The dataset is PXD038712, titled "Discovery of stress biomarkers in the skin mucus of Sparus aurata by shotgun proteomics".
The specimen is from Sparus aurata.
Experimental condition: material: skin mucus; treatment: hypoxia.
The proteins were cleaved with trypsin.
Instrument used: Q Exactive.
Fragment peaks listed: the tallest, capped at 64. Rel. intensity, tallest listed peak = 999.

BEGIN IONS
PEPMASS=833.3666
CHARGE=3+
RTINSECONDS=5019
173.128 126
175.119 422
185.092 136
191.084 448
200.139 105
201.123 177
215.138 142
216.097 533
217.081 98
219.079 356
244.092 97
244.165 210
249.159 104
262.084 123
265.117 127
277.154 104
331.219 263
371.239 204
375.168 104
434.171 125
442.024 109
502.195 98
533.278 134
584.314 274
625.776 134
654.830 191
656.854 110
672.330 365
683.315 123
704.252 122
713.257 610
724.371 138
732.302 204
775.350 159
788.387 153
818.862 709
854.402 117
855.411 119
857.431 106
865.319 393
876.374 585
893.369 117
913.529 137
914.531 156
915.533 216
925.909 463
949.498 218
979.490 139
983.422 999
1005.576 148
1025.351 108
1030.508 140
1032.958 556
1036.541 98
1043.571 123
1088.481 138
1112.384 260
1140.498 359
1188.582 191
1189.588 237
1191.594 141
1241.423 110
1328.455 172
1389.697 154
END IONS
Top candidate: SMSQVDVDSGIENMEVEDSDRR (very strong)
Elemental formula: C97H160N30O43S2; Mass error: +3.3 ppm; Cleavages seen: 11 of 21; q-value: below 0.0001; Protein: Ubiquitin conjugation factor E4 B (UBE4B, A0A671V0X1); Taxon: Sparus aurata
What each peak is:
175.12	y1
191.08	a2
216.10	int(SQ)
219.08	b2
244.09	int(EN)
331.22	y2
434.17	b4
533.28	y4
625.78	y10++
775.35	y13++
818.86	y14++
876.37	y15++
925.91	y16++
983.42	y17++
1032.96	y18++
1088.48	y19-NH3++
1140.50	y20++